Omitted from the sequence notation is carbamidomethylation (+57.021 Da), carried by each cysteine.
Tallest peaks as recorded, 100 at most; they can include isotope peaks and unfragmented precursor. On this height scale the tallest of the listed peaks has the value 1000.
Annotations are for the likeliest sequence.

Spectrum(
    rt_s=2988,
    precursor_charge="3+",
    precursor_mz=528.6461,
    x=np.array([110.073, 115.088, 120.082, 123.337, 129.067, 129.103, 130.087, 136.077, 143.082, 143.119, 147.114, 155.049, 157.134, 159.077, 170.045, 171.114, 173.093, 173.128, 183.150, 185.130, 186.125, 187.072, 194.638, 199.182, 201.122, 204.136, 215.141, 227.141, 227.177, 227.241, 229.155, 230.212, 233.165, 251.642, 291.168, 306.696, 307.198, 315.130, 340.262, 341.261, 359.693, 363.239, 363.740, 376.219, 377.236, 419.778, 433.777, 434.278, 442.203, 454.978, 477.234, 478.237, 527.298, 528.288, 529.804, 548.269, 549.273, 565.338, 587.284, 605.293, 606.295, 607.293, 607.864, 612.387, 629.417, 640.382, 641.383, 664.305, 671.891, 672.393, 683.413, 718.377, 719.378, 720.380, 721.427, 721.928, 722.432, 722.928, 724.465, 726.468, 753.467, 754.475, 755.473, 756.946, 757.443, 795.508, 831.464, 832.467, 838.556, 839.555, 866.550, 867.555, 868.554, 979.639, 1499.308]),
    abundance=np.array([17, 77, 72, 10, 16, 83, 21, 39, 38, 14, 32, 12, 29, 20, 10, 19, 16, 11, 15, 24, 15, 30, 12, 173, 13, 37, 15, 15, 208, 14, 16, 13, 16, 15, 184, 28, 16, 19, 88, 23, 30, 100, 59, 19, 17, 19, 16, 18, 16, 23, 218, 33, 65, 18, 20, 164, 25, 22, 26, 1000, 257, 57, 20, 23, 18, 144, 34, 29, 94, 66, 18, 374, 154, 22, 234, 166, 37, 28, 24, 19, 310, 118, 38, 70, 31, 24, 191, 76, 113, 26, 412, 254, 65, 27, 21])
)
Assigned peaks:
- 129.067: internal GA
- 129.103: y1-H2O
- 130.087: y1-NH3
- 143.119: a1
- 147.114: y1
- 159.077: internal GE-CO
- 171.114: b1
- 186.125: y2-H2O
- 187.072: internal GE
- 199.182: internal LL-CO
- 204.136: y2
- 227.177: internal LL
- 291.168: y3
- 315.130: internal GAGE
- 340.262: internal LLL
- 341.261: internal LLL isotope
- 359.693: y8++
- 477.234: y5
- 478.237: y5 isotope
- 548.269: y6
- 549.273: y6 isotope
- 587.284: y7-H2O
- 605.293: y7
- 606.295: y7 isotope
- 607.293: y7 2nd isotope
- 718.377: y8
- 719.378: y8 isotope
- 720.380: y8 2nd isotope
- 831.464: y9
- 832.467: y9 isotope
Shortlist:
- (+42.01)-KEVKLLLLGAGESGK (90%)
PTMs: acetylation on the N-terminus; Molecular formula: C71H126N18O22; Intensity explained: 51%; Bond coverage: 9 of 14; Species: Homo sapiens

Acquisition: The sample is from Homo sapiens. The fragments were produced by HCD.